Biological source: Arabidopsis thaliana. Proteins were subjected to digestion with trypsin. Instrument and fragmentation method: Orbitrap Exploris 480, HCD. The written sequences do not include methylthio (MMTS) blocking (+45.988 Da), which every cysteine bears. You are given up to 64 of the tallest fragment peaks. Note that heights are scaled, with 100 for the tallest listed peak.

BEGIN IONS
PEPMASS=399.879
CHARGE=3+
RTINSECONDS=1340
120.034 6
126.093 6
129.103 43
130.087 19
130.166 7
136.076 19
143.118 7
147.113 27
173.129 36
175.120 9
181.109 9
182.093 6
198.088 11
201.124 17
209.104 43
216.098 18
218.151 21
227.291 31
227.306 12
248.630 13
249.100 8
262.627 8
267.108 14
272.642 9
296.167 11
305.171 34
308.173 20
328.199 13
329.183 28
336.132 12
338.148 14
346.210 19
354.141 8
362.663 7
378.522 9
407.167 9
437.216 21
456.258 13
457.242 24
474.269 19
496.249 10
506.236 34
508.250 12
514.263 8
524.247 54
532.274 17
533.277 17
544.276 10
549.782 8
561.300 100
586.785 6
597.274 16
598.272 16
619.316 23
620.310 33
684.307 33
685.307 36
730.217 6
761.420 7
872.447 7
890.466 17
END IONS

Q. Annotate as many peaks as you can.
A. y1 147.113 | y2 218.151 | y3 346.210 | y4 474.269 | y5 561.300 | y7 761.420 | y8 890.466 | y9++ 514.263 | y10++ 549.782 | b3 308.173 | b4 437.216 | b5 524.247 | b5++ 262.627 | y1-H2O 129.103 | y1-NH3 130.087 | y2-NH3 201.124 | y3-H2O 328.199 | y3-NH3 329.183 | y4-H2O 456.258 | y4-NH3 457.242 | y5-NH3 544.276 | y5-NH3++ 272.642 | y8-H2O 872.447 | b5-H2O 506.236 | b6-H2O 619.316 | a2 143.118 | a5 496.249 | int AH-CO 181.109 | int SQ-H2O 198.088 | int AH 209.104 | int SQ 216.098 | int HE-H2O 249.100 | int HE 267.108 | int HES-H2O 336.132 | int AHE 338.148 | int HES 354.141

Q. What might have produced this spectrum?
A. VAHESISQQAK (0.99)